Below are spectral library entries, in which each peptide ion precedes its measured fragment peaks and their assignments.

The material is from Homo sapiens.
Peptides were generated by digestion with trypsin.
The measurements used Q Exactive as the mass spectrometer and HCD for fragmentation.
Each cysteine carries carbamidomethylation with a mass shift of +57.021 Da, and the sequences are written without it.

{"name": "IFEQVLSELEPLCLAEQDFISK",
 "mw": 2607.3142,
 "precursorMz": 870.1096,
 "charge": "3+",
 "MZ": [183.15, 189.16, 197.13, 199.11, 201.12, 211.14, 215.14, 217.08, 226.12, 229.12, 233.17, 234.14, 240.10, 240.14, 243.13, 244.09, 246.13, 258.11, 260.20, 261.16, 274.12, 277.12, 280.16, 289.10, 300.15, 326.17, 330.17, 343.16, 345.16, 347.23, 357.18, 371.17, 373.28, 404.12, 405.18, 428.25, 444.17, 459.21, 470.26, 484.26, 494.30, 504.25, 506.23, 518.26, 610.34, 617.33, 619.31, 656.35, 658.31, 684.34, 702.31, 742.40, 765.41, 766.42, 807.46, 813.43, 815.40, 845.50, 846.48, 847.49, 866.43, 878.50, 879.49, 912.51, 914.48, 937.46, 946.53, 977.57, 1010.49, 1050.54, 1051.56, 1075.53, 1078.61, 1173.67, 1188.59, 1191.70, 1210.58, 1420.71, 1421.70, 2314.34, 2534.96],
 "rel_int": [85, 10, 11, 10, 23, 67, 17, 18, 14, 15, 44, 72, 21, 13, 42, 16, 21, 17, 20, 13, 52, 12, 26, 15, 14, 13, 19, 12, 13, 11, 15, 58, 14, 66, 20, 12, 15, 25, 15, 12, 22, 14, 17, 14, 16, 48, 14, 13, 24, 18, 12, 19, 14, 17, 18, 13, 17, 24, 21, 27, 18, 20, 22, 54, 13, 100, 18, 15, 55, 44, 20, 16, 64, 27, 15, 28, 59, 17, 18, 15, 16],
 "ion": ["", "", "", "", "", "", "", "", "", "", "a2", "y2", "", "", "", "", "", "", "", "b2", "", "", "", "", "", "", "internal LSE", "", "internal CLA", "y3", "internal EQV", "internal PLC", "", "", "internal FEQ", "internal QVLS", "", "", "internal EQVL", "internal PLCL", "y4", "internal FEQV", "", "b4", "", "b5", "", "", "", "internal PLCLAE", "", "", "", "", "", "", "", "", "", "", "y7", "", "", "", "", "y8", "", "", "", "y9", "", "", "", "", "b10", "", "y10", "y12", "", "", ""]}
How sure: 98%

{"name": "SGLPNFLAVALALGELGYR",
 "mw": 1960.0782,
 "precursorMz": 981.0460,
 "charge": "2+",
 "MZ": [136.08, 136.97, 143.12, 147.11, 159.09, 169.10, 169.13, 173.13, 175.12, 177.28, 179.56, 183.11, 183.15, 184.11, 195.08, 197.13, 198.09, 200.14, 201.12, 211.14, 211.38, 212.10, 213.09, 215.14, 226.12, 227.10, 228.14, 229.13, 233.16, 258.14, 298.14, 327.17, 329.15, 331.17, 339.17, 343.16, 343.20, 359.17, 409.28, 410.20, 427.24, 444.26, 452.21, 455.23, 472.25, 508.29, 515.29, 543.29, 571.29, 573.34, 574.33, 588.32, 598.30, 599.29, 614.33, 616.31, 637.33, 669.33, 689.36, 694.35, 696.37, 701.39, 777.38, 807.44, 878.47, 930.66, 991.56, 1045.57, 1062.59, 1161.67, 1232.70, 1345.79, 1346.78, 1492.86, 1493.84, 1504.55, 1606.90, 1703.98],
 "rel_int": [21, 6, 22, 7, 8, 5, 6, 6, 33, 5, 4, 5, 8, 8, 5, 7, 4, 7, 5, 23, 4, 70, 6, 5, 5, 9, 7, 5, 5, 4, 6, 5, 6, 5, 6, 7, 5, 77, 5, 5, 9, 5, 5, 7, 8, 17, 7, 10, 8, 6, 5, 9, 7, 7, 5, 11, 7, 6, 5, 34, 5, 9, 6, 34, 49, 5, 52, 9, 80, 70, 100, 57, 35, 11, 9, 6, 9, 7],
 "ion": ["imm(Y)", "", "", "", "", "", "", "", "y1", "", "", "", "internal LP-CO", "internal PN-CO", "", "", "", "", "", "internal LP", "", "internal PN", "", "", "", "", "", "", "", "b3", "", "", "", "", "", "", "", "internal PNF", "", "", "", "", "b5-NH3", "", "internal LPNF", "y4", "", "", "", "", "", "a6", "b6-H2O", "b6-NH3", "", "b6", "y5", "", "", "y6", "", "", "", "y7", "y8", "", "y9", "y10-NH3", "y10", "y11", "y12", "y13", "", "y14", "", "", "y15", "y16"]}
How sure: 99%

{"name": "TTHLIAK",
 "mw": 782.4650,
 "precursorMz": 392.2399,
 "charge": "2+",
 "MZ": [56.05, 57.07, 60.05, 70.07, 70.07, 71.09, 72.08, 74.06, 84.05, 84.08, 86.10, 87.06, 101.07, 101.11, 102.06, 110.07, 112.08, 112.09, 113.07, 115.09, 116.07, 120.08, 127.09, 129.10, 130.09, 136.08, 138.07, 141.07, 141.10, 143.08, 143.12, 147.11, 149.02, 155.08, 157.10, 157.13, 158.09, 159.08, 159.09, 167.03, 171.11, 175.11, 175.12, 183.11, 185.09, 195.07, 197.10, 200.14, 201.12, 203.10, 214.13, 218.15, 223.16, 227.18, 232.14, 237.13, 239.11, 240.14, 251.15, 254.16, 267.11, 269.67, 272.17, 278.12, 291.19, 296.13, 304.14, 312.17, 313.15, 320.68, 322.15, 330.69, 331.23, 332.71, 340.16, 341.72, 346.22, 352.20, 361.22, 364.23, 380.19, 387.20, 425.25, 435.27, 444.32, 445.32, 452.22, 453.25, 484.25, 498.28, 523.26, 536.33, 566.33, 571.36, 581.38, 582.37, 597.34, 608.32, 613.34, 623.32],
 "rel_int": [5, 6, 2, 72, 3, 6, 35, 49, 25, 99, 64, 3, 8, 6, 17, 69, 6, 12, 6, 25, 3, 7, 3, 100, 89, 21, 6, 9, 5, 14, 16, 55, 29, 5, 16, 2, 7, 9, 4, 6, 3, 24, 42, 7, 3, 3, 6, 9, 3, 12, 2, 31, 18, 5, 2, 3, 10, 2, 28, 2, 2, 5, 7, 3, 29, 5, 3, 20, 6, 9, 6, 3, 13, 2, 21, 10, 10, 10, 5, 15, 2, 9, 5, 8, 15, 3, 10, 12, 2, 2, 6, 2, 3, 6, 15, 5, 3, 9, 2, 8],
 "ion": ["", "", "", "", "", "", "", "a1", "", "imm(K-NH3)", "imm(L/I)", "", "", "imm(K)", "", "imm(H)", "", "", "", "", "", "", "", "y1-H2O", "y1-NH3", "", "", "", "", "", "", "y1", "", "", "", "", "", "", "", "", "", "a2", "", "", "b2-H2O", "", "", "y2-H2O", "y2-NH3", "b2", "", "y2", "", "", "", "", "", "", "", "", "", "", "", "", "y5²⁺", "", "", "a3", "", "", "b3-H2O", "", "y3", "y6-H2O²⁺", "b3", "y6²⁺", "", "internal THL", "", "internal HLI", "", "", "a4", "internal HLIA", "y4", "", "", "b4", "", "", "", "", "b5", "", "y5", "", "", "", "", ""]}
How sure: 99%

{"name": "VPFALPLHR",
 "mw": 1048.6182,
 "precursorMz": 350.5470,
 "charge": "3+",
 "MZ": [73.08, 74.06, 84.04, 84.08, 86.10, 86.10, 87.06, 88.04, 90.06, 96.99, 98.10, 101.06, 101.07, 102.06, 110.07, 114.09, 120.08, 120.09, 129.10, 130.06, 130.09, 136.08, 141.10, 143.12, 147.11, 157.13, 159.09, 162.09, 169.13, 171.11, 173.13, 175.12, 177.10, 183.11, 183.15, 185.13, 185.16, 186.12, 191.12, 197.13, 199.18, 200.14, 201.12, 204.13, 207.11, 211.14, 217.13, 219.11, 227.17, 233.16, 234.15, 235.11, 240.13, 245.13, 246.18, 260.20, 261.66, 266.11, 272.17, 288.20, 295.15, 312.18, 316.17, 317.52, 342.20, 353.51, 361.21, 375.24, 398.22, 399.22, 410.18, 411.19, 412.29, 425.26, 429.25, 439.23, 464.29, 474.29, 522.32, 551.32, 556.10, 587.37, 635.39, 706.43, 853.49, 880.49],
 "rel_int": [1, 2, 5, 17, 100, 2, 2, 1, 2, 1, 1, 3, 1, 2, 9, 1, 78, 1, 23, 1, 8, 6, 1, 6, 13, 5, 1, 2, 1, 1, 5, 15, 1, 1, 4, 1, 2, 4, 2, 5, 11, 2, 8, 12, 6, 1, 4, 7, 4, 2, 2, 4, 1, 4, 5, 4, 5, 1, 4, 4, 1, 6, 7, 1, 1, 1, 1, 1, 2, 2, 1, 4, 1, 3, 1, 2, 1, 1, 15, 6, 1, 2, 1, 4, 1, 1],
 "ion": ["", "", "", "", "imm(L/I)", "", "", "", "", "", "", "", "", "", "imm(H)", "", "imm(F)", "", "", "", "", "", "", "", "", "internal AL-CO", "", "", "a2", "", "", "y1", "", "", "internal LP-CO", "internal AL", "", "", "internal FA-CO", "b2", "", "", "", "", "", "internal LP", "internal PF-CO", "internal FA", "", "", "", "", "", "internal PF", "", "", "y4²⁺", "", "", "", "y2-NH3", "y2", "internal PFA", "y8³⁺", "", "", "", "", "", "", "", "", "", "y3", "b8-H2O²⁺", "", "", "", "y4", "", "", "", "y5", "y6", "y7", ""]}
How sure: 99%

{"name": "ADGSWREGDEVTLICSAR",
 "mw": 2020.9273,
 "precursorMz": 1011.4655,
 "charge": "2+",
 "MZ": [159.09, 175.12, 204.09, 217.34, 219.64, 226.12, 244.09, 246.90, 254.70, 272.17, 316.16, 476.19, 493.22, 494.25, 500.92, 524.16, 606.30, 699.82, 719.39, 758.37, 788.33, 820.43, 909.43, 918.44, 919.47, 965.96, 972.44, 974.39, 991.49, 1002.47, 1002.97, 1005.35, 1048.54, 1103.46, 1220.59, 1303.54, 1349.64, 1350.63, 1373.58, 1416.63, 1621.78],
 "rel_int": [4, 19, 3, 2, 2, 2, 2, 2, 2, 2, 4, 4, 5, 2, 2, 2, 3, 3, 4, 3, 5, 4, 5, 100, 3, 4, 3, 21, 3, 3, 15, 3, 26, 3, 9, 3, 11, 4, 3, 3, 3],
 "ion": ["imm(W)", "y1", "", "", "", "", "b3", "", "", "", "y3-NH3", "y4-NH3", "y4", "", "", "", "y5", "b13-H2O²⁺", "y6", "", "", "y7", "y16-H2O²⁺", "y16²⁺", "", "", "", "b9", "", "precursor-H2O²⁺", "precursor-NH3²⁺", "", "y9", "", "y11", "b12", "y12", "", "", "b13", ""]}
How sure: 90%

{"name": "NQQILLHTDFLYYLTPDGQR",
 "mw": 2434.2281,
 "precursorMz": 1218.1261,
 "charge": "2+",
 "MZ": [168.07, 169.10, 175.12, 178.71, 197.63, 204.09, 208.59, 239.12, 242.15, 243.11, 258.14, 259.09, 329.13, 349.75, 355.23, 360.20, 371.17, 373.21, 450.19, 467.22, 484.25, 517.25, 561.27, 572.28, 596.84, 597.33, 786.40, 793.37, 949.47, 1042.50, 1050.45, 1063.55, 1111.54, 1112.54, 1138.57, 1210.61, 1372.70, 1487.73, 1564.77, 1588.76, 1708.79, 1725.82, 1838.90, 1839.91, 1952.01, 1952.98],
 "rel_int": [14, 9, 19, 7, 8, 35, 9, 8, 9, 39, 9, 12, 14, 9, 11, 100, 69, 11, 8, 14, 37, 12, 9, 50, 9, 13, 9, 9, 15, 13, 14, 11, 18, 53, 11, 16, 20, 40, 11, 54, 14, 85, 19, 44, 16, 36],
 "ion": ["", "", "y1", "", "", "", "", "", "internal QI", "b2", "", "", "", "", "internal QIL", "y3", "b3", "", "", "b4-NH3", "b4", "", "", "y5", "", "b5", "y7", "", "y8", "", "", "b9", "", "y9", "", "b10", "y11", "y12", "", "y13", "y14-NH3", "y14", "y15", "", "y16", ""]}
How sure: 99%